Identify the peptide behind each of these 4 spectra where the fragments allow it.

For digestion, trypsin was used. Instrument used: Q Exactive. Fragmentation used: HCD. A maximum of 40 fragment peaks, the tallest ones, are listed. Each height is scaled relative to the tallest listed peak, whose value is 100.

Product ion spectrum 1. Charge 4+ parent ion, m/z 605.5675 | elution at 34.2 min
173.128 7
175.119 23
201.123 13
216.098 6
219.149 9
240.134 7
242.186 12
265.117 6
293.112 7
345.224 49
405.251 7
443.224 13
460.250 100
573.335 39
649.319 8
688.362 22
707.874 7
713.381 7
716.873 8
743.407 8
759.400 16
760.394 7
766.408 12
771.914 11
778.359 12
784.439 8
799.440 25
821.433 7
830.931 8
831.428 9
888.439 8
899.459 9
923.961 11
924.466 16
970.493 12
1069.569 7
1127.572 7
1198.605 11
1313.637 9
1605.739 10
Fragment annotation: 175.119 y1 +R, 345.224 y3 +GL, 460.250 y4 +N[Deamidated], 573.335 y5 +I, 688.362 y6 +D, 759.400 y7 +A, 888.439 y8 +E, 771.914 y14^2, 242.186 b2 +LK, 405.251 b3 +Y, 649.319 b5 +EN[Deamidated], 778.359 b6 +E, 716.873 b12^2, 766.408 b13^2 +V, 830.931 b14^2 +E, 923.961 b16^2 +AD, 443.224 y4-NH3, 707.874 b12-H2O^2, 216.098 internal QS, 265.117 internal YE-CO, 293.112 internal YE, 831.428 b14^2+i, 924.466 b16^2+i
Call: LKYEN[Deamidated]EVALRQSVEADIN[Deamidated]GLR (prob. 95%)
Matched intensity: 72%
Residues the ladder does not order: L1-K2, E4-N5, A8-S12, G19-L20

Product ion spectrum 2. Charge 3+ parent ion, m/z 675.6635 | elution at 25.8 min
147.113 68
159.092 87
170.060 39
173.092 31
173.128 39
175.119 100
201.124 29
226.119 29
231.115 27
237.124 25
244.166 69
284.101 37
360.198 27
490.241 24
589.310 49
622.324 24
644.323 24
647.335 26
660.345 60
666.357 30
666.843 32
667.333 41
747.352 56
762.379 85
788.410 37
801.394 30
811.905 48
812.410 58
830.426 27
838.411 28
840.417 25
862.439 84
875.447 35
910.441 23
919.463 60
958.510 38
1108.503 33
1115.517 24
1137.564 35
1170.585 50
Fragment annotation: 175.119 y1 +R, 360.198 y3 +AN, 589.310 y6 +GAT, 660.345 y7 +A, 788.410 y8 +Q, 958.510 y10 +GI, 1170.585 y12 +PD, 875.447 y19^2, 747.352 b16^2, 838.411 y18-NH3^2
Call: QFGGGTIGHPDGIQAGATANR (prob. 90%)
Matched intensity: 28%
Termini: one end was not made by the enzyme
Residues the ladder does not order: Q1-F2, G3-H9, P10-D11, G12-I13, A17-T18, A19-N20

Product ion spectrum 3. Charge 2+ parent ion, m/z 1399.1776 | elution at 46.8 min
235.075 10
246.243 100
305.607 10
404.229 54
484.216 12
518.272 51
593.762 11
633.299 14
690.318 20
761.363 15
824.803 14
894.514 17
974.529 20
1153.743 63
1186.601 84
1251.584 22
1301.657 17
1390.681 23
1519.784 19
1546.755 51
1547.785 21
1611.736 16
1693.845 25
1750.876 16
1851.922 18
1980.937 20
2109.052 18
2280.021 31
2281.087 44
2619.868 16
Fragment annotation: 404.229 y3 +WAK, 518.272 y4 +N, 633.299 y5 +N[Deamidated], 690.318 y6 +G, 761.363 y7 +A, 1251.584 y12, 1611.736 y15 +NFV, 974.529 b9, 1186.601 b11 +PD, 1546.755 b14 +NFV, 1693.845 b15 +F, 1750.876 b16 +G, 1390.681 precursor-NH3^2
Call: AGPFGQLFRPDNFVFGQTGAGN[Deamidated]NWAK (prob. 70%); or AGPFGQLFRPDNFVFGQTGAGNN[Deamidated]WAK (prob. 20%)

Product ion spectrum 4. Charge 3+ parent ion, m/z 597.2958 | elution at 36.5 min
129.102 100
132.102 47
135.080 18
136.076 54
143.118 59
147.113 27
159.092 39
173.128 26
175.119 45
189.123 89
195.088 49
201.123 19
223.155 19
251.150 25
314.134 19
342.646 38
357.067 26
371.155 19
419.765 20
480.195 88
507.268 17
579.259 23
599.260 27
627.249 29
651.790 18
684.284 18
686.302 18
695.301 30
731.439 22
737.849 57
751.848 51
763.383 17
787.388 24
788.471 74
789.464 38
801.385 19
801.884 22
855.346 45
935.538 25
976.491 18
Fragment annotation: 132.102 y1 +L, 189.123 y2 +G, 731.439 y7, 788.471 y8 +G, 935.538 y9 +F, 195.088 b2 +HG, 480.195 b7, 314.134 b8^2 +F, 684.284 b9 +G, 342.646 b9^2, 371.155 b10^2 +G, 855.346 b12 +GG, 651.790 b16^2, 695.301 b17^2 +S, 751.848 b18^2 +L, 801.385 b19^2 +V, 686.302 b17-H2O^2, 173.128 internal SL-CO, 201.123 internal SL, 801.884 b19^2+i
Call: HGGGGGGFGGGGFGSRSLVGL (prob. 99%)
Matched intensity: 52%
Termini: one end was not made by the enzyme
Residues the ladder does not order: H1-G2, S15-R16